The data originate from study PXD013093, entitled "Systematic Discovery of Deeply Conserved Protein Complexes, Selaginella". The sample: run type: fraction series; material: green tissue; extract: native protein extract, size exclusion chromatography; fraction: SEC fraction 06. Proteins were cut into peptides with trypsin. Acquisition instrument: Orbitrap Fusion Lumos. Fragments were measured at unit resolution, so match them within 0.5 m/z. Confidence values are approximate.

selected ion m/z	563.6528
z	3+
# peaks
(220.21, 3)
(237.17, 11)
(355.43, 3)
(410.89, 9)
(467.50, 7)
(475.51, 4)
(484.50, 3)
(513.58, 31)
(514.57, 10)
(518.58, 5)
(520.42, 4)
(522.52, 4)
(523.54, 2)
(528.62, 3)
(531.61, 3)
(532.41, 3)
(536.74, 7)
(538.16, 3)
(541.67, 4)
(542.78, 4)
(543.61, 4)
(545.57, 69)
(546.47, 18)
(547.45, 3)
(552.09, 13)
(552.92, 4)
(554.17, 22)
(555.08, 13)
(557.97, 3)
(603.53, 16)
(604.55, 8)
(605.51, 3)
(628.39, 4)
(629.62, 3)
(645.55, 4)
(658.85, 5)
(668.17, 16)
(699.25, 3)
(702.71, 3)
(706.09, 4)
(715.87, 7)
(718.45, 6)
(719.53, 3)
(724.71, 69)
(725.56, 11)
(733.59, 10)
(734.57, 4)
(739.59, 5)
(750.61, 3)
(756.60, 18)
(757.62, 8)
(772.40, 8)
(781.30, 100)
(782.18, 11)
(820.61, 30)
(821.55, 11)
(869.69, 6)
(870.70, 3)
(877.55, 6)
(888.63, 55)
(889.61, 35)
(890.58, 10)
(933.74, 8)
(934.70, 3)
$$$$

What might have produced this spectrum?
KLIESGQISEETVKK (prob. 0.99)

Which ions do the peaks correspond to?
781.30 is y14^2, 724.71 is y13^2, 820.61 is y7, 756.60 is b7, 603.53 is y11^2, 668.17 is y12^2, 821.55 is y7 iso1, 733.59 is y6, 410.89 is y7^2, 933.74 is y8, 757.62 is b7 iso1, 869.69 is b8, 734.57 is y6 iso1, 628.39 is b6, 475.51 is y4, 870.70 is b8 iso1, 934.70 is y8 iso1, 531.61 is y9^2, 484.50 is b4, 355.43 is b3

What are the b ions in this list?
b3, b4, b6, b7 and b8.

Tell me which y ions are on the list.
y4, y6, y7, y8, y9, y11, y12, y13 and y14.

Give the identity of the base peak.
Peak at m/z 781.30, assigned y14^2: the last 14 residues (LIESGQISEETVKK), charge 2+.